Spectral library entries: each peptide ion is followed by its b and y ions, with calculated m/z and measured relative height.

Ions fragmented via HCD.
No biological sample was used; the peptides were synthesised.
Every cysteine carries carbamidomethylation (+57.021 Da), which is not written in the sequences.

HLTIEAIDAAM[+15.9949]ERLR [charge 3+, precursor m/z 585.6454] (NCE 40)
  175.119,24 "y_1"
  222.656,6 "y_3(2+)"
  251.150,100 "b_2"
  287.177,3 "y_4(2+)"
  288.203,9 "y_2"
  352.198,9 "b_3"
  360.695,1 "y_5(2+)"
  396.213,1 "y_6(2+)"
  431.732,18 "y_7(2+)"
  444.304,8 "y_3"
  465.282,2 "b_4"
  489.245,1 "y_8(2+)"
  545.787,1 "y_9(2+)"
  573.347,3 "y_4"
  581.306,3 "y_10(2+)"
  594.325,4 "b_5"
  645.827,4 "y_11(2+)"
  665.362,6 "b_6"
  702.369,3 "y_12(2+)"
  752.893,7 "y_13(2+)"
  778.446,4 "b_7"
  791.419,1 "y_6"
  809.435,2 "y_14(2+)"
  862.456,1 "y_7"
  893.473,2 "b_8"
  977.483,1 "y_8"
  1090.567,1 "y_9"

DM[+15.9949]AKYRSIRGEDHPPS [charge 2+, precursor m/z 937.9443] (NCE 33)
  203.103,16 "y_2"
  300.155,97 "y_3"
  437.214,100 "y_4"
  662.327,5 "b_11(2+)"
  719.841,47 "b_12(2+)"
  738.305,5 "y_7"
  771.395,2 "y_13(2+)"
  788.370,20 "b_13(2+)"
  806.913,4 "y_14(2+)"
  880.431,25 "y_15(2+)"
  885.423,5 "b_15(2+)"
  894.406,4 "y_8"
  1094.522,4 "y_10"
  1438.674,9 "b_12"

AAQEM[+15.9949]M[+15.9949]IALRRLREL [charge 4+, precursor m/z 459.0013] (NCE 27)
  132.102,3 "y_1"
  143.081,24 "b_2"
  271.140,2 "b_3"
  342.889,1 "y_8(3+)"
  380.584,1 "y_9(3+)"
  400.183,1 "b_4"
  429.596,3 "y_10(3+)"
  478.607,10 "y_11(3+)"
  513.830,1 "y_8(2+)"
  521.622,49 "y_12(3+)"
  524.954,1 "b_13(3+)"
  530.330,1 "y_4"
  564.308,100 "y_13(3+)"
  567.968,1 "b_14(3+)"
  587.987,41 "y_14(3+)"
  643.890,1 "y_10(2+)"
  717.408,1 "y_11(2+)"
  781.929,1 "y_12(2+)"

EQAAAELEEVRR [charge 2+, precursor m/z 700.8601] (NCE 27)
  175.119,56 "y_1"
  258.108,20 "b_2"
  329.146,14 "b_3"
  400.183,7 "b_4"
  401.233,16 "y_6(2+)"
  430.288,23 "y_3"
  471.220,5 "b_5"
  536.791,9 "y_9(2+)"
  559.331,22 "y_4"
  572.309,15 "y_10(2+)"
  600.262,13 "b_6"
  636.339,100 "y_11(2+)"
  688.374,8 "y_5"
  713.346,7 "b_7"
  801.458,23 "y_6"
  842.389,7 "b_8"
  930.500,7 "y_7"
  1001.537,11 "y_8"
  1072.575,8 "y_9"
  1143.612,11 "y_10"
  1226.601,28 "b_11"

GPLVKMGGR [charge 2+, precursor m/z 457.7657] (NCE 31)
  155.081,51 "b_2"
  175.119,19 "y_1"
  268.166,51 "b_3"
  289.162,10 "y_3"
  367.234,5 "b_4"
  380.729,3 "y_7(2+)"
  420.202,40 "y_4"
  429.255,16 "y_8(2+)"
  548.297,100 "y_5"
  647.366,76 "y_6"
  760.450,35 "y_7"

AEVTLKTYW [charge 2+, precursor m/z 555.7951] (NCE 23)
  201.087,100 "b_2"
  205.097,67 "y_1"
  300.155,26 "b_3"
  368.160,7 "y_2"
  401.203,12 "b_4"
  453.750,2 "b_8(2+)"
  455.755,21 "y_7(2+)"
  469.208,3 "y_3"
  514.287,4 "b_5"
  520.277,3 "y_8(2+)"
  597.303,20 "y_4"
  642.382,2 "b_6"
  710.387,30 "y_5"
  743.430,7 "b_7"
  811.435,88 "y_6"
  906.493,43 "b_8"
  910.503,93 "y_7"
  1039.546,2 "y_8"

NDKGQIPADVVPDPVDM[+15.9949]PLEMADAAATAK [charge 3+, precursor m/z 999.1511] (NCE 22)
  147.113,1 "y_1"
  218.150,1 "y_2"
  319.198,2 "y_3"
  358.172,1 "b_3"
  390.235,2 "y_4"
  461.272,2 "y_5"
  470.230,7 "b_9(2+)"
  519.764,15 "b_10(2+)"
  532.309,2 "y_6"
  543.252,5 "b_5"
  569.299,11 "b_11(2+)"
  594.800,17 "y_12(2+)"
  647.336,2 "y_7"
  656.336,40 "b_6"
  668.318,9 "y_13(2+)"
  675.338,1 "b_13(2+)"
  718.373,6 "y_8"
  725.831,5 "y_14(2+)"
  773.399,5 "b_15(2+)"
  823.892,34 "y_16(2+)"
  830.912,5 "b_16(2+)"
  849.413,10 "y_9"
  881.405,3 "y_17(2+)"
  904.430,13 "b_17(2+)"
  929.932,100 "y_18(2+)"
  939.453,8 "b_9"
  952.957,2 "b_18(2+)"
  979.466,23 "y_19(2+)"
  1009.499,4 "b_19(2+)"
  1029.000,3 "y_20(2+)"
  1038.521,16 "b_10"
  1074.020,3 "b_20(2+)"
  1086.514,2 "y_21(2+)"
  1091.540,3 "y_11"
  1137.590,48 "b_11"
  1170.558,25 "y_23(2+)"
  1188.593,23 "y_12"
  1335.628,5 "y_13"
  1349.670,15 "b_13"
  1450.655,6 "y_14"
  1545.791,3 "b_15"
  1646.776,2 "y_16"
  1660.818,2 "b_16"
  1858.856,8 "y_18"